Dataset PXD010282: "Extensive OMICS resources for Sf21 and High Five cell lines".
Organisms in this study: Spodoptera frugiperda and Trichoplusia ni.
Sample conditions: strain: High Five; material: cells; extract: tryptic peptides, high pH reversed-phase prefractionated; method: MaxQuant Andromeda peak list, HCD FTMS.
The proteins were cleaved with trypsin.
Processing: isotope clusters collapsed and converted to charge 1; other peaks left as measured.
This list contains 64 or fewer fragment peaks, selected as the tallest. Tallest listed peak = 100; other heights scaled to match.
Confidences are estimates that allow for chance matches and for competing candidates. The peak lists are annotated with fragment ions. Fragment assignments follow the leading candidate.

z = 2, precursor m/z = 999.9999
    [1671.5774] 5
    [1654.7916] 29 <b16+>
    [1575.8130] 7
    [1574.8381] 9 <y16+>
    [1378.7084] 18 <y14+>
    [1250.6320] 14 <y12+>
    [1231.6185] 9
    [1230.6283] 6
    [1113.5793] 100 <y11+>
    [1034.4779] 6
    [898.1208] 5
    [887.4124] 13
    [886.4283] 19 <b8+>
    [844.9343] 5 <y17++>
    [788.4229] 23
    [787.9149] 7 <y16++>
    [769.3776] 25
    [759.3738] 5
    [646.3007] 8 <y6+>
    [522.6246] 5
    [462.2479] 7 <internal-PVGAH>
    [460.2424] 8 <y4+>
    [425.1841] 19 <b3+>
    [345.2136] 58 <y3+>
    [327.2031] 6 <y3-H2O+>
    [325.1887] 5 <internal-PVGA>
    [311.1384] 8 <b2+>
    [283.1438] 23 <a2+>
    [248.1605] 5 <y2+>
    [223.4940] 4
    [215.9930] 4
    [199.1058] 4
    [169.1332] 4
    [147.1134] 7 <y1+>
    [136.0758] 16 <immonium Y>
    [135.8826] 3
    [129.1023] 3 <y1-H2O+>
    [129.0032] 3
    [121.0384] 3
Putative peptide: YFNPVGAHPSGLIGEDPTK
Estimated confidence: 99%
Modified residues: none; Formula: C91H135N23O28; Calculated monoisotopic mass: 1997.9847 Da; Precursor mass error: +0.3 ppm; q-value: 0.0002; Observed mass: 1997.985 Da; Order not fixed by the main ion series: Y1-F2, P4-V5, G6-A7, P9-I13, G14-E15